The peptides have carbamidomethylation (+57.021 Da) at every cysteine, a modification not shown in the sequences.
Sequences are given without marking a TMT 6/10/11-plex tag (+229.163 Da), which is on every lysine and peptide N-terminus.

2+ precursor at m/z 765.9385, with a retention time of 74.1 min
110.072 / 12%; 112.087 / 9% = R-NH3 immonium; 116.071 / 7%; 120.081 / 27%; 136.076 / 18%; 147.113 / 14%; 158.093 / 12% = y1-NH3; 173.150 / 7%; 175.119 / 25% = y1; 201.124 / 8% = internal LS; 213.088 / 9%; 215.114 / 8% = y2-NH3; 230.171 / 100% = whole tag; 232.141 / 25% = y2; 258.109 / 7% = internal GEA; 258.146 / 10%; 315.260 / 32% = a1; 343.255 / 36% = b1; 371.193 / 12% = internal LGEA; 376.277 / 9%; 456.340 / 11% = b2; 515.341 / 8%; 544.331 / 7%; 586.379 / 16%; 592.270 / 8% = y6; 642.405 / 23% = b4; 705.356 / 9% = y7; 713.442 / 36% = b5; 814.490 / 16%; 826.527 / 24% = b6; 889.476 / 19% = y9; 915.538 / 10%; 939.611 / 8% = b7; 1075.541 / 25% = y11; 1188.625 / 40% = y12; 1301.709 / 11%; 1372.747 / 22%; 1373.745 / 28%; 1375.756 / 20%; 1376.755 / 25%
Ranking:
- ILGEAILSSGEGR	secure
Mods: only the fixed ones; Formula: C63[13C]4H116N17[15N]O22; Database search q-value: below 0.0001; Protein match: LD18032p (CG17465, Q9VIK7); Species: Drosophila melanogaster; Stretches of unproven order: G3-E4, S8-E11

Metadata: Taxonomy: Drosophila melanogaster. Conditions of this sample: extract: iPOND streptavidin pull-down of EdU-labelled nascent chromatin; multiplexed conditions: EdU pulse and thymidine chase replicates. Digestion enzyme: trypsin. Note that fragmentation was by HCD.